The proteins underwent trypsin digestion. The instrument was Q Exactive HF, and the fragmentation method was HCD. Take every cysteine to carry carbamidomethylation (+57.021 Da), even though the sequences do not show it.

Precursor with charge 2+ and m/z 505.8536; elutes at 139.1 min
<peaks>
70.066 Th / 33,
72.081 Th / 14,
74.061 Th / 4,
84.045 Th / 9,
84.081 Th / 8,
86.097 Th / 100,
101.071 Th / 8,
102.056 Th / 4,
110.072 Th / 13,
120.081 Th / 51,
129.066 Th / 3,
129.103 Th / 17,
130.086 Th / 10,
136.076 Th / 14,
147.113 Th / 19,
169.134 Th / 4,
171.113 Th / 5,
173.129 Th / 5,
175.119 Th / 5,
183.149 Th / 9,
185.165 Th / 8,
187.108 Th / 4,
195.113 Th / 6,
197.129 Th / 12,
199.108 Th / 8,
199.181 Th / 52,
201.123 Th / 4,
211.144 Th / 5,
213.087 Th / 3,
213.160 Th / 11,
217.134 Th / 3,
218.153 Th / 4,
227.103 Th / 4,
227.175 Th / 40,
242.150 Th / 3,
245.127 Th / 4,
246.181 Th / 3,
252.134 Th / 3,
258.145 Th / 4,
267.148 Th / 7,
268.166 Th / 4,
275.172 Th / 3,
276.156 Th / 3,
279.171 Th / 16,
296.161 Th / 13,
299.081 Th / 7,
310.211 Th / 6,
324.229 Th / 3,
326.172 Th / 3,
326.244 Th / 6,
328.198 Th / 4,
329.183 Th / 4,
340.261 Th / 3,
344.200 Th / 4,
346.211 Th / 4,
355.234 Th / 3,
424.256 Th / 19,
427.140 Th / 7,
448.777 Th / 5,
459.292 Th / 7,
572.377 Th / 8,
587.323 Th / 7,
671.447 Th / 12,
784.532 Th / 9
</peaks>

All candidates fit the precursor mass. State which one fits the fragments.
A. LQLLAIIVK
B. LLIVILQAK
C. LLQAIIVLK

B. Matched fragment ions of the b and y series: 4 for A, 9 for B and 4 for C.

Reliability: confident
Peak identities: 147.11 y(1); 218.15 y(2); 346.21 y(3); 459.29 y(4); 572.38 y(5); 671.45 y(6); 784.53 y(7); 227.18 b(2); 340.26 b(3); 129.10 y(1)-18; 130.09 y(1)-17; 201.12 y(2)-17; 328.20 y(3)-18; 329.18 y(3)-17; 199.18 a(2); 185.17 int(IV-28); 213.16 int(IV); 242.15 int(LQ); 326.24 int(LIV); 355.23 int(ILQ); 72.08 V immonium; 84.05 Q-17 immonium; 84.08 K-17 immonium; 86.10 L/I immonium; 101.07 Q immonium